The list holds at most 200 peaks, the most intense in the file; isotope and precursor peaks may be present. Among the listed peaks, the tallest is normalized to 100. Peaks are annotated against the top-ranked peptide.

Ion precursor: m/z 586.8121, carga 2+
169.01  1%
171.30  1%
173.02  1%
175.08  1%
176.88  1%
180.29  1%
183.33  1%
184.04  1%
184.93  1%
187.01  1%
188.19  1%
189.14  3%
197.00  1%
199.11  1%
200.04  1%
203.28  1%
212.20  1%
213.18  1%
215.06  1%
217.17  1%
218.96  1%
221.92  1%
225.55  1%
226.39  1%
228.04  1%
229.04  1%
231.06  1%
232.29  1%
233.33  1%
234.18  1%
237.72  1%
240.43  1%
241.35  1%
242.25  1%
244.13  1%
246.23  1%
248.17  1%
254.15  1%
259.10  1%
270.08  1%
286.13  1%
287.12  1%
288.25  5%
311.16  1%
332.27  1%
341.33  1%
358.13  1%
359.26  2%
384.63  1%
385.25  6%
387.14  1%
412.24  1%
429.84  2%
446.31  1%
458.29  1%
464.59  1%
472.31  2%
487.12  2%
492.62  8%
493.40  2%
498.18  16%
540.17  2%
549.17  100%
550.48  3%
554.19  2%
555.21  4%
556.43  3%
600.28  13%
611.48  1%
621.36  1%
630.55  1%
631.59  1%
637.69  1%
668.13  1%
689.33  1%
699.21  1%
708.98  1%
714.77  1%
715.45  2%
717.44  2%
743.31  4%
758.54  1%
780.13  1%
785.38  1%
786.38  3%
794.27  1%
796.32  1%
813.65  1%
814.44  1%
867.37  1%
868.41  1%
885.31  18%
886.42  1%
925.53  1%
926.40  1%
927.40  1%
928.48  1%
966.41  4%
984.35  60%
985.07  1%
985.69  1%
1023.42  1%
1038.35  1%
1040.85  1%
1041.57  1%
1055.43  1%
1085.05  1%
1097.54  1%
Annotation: 189.14 -> y2 +LG, 743.31 -> y8, 600.28 -> b7, 715.45 -> b8 +D, 786.38 -> b9 +A, 984.35 -> b11 +VV, 555.21 -> y6-H2O, 966.41 -> b11-H2O, 885.31 -> b10 or y10
Call: TADAAGLDAVVLG
Match confidence: near certain, 98%
Monoisotopic mass: 1171.6085 Da
Explained intensity: 36%
Bonds covered: 5 of 12
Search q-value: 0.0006
Specificity: one end was not made by the enzyme
Order taken from the database: T1-A5, G6-L7, L12-G13

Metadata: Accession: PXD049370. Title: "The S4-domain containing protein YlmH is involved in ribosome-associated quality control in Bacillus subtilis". The biological source of the sample is Bacillus subtilis subsp. subtilis str. 168. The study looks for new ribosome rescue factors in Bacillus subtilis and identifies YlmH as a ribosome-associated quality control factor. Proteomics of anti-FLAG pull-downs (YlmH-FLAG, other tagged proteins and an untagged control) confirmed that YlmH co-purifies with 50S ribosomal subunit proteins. Recorded for this sample: strain: 168; material: cells; medium: LB; extract: anti-FLAG affinity pull-down, in-gel tryptic digest. Protease for the digest: trypsin. Acquired on Q Exactive Plus. The fragment scans are low resolution (about ±0.5 m/z).